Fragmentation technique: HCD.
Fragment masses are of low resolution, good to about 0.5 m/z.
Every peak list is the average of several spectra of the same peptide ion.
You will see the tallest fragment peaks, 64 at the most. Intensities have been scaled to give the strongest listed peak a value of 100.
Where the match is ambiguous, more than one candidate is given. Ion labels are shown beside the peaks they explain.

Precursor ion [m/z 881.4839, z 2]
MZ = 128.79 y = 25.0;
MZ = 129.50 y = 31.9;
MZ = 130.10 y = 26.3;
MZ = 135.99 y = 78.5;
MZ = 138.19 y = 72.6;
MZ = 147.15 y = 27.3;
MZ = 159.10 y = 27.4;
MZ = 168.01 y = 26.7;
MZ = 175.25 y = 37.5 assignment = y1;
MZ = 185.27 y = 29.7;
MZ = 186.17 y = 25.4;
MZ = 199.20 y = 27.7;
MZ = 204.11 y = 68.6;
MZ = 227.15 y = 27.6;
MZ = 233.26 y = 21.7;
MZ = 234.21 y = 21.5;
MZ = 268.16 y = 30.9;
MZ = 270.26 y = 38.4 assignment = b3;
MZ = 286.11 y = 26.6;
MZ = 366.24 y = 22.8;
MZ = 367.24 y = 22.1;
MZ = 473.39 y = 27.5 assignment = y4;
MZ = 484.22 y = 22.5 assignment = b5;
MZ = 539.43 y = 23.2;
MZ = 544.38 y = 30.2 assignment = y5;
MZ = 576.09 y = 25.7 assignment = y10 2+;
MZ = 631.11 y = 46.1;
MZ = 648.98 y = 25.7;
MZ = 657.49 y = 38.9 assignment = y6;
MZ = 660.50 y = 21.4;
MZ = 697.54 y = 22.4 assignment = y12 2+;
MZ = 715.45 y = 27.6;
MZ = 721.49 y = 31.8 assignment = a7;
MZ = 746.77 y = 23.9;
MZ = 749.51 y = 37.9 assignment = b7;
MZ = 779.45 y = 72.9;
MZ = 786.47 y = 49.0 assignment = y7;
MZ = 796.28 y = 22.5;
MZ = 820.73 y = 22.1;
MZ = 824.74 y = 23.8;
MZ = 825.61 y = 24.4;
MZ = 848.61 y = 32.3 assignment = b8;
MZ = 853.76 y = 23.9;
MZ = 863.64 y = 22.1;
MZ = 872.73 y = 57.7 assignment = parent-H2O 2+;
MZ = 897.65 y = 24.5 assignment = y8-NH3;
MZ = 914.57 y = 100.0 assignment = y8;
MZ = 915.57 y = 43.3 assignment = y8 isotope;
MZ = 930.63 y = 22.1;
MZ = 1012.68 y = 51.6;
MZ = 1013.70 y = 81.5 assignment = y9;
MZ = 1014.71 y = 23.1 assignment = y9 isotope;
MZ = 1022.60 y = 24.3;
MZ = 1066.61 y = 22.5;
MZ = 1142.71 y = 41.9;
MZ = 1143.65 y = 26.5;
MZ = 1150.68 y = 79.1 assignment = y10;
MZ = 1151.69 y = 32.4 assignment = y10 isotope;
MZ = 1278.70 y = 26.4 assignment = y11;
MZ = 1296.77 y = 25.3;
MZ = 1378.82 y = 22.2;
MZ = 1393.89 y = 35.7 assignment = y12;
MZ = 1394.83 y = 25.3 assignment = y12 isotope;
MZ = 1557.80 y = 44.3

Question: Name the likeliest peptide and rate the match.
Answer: LGVVDQHVQELANALR
Confidence in the match: high, 99%

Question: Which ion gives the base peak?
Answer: It is y8 at m/z 914.57: the last 8 residues (QELANALR), charge 1+.

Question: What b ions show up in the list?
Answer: b3, b5, b7 and b8.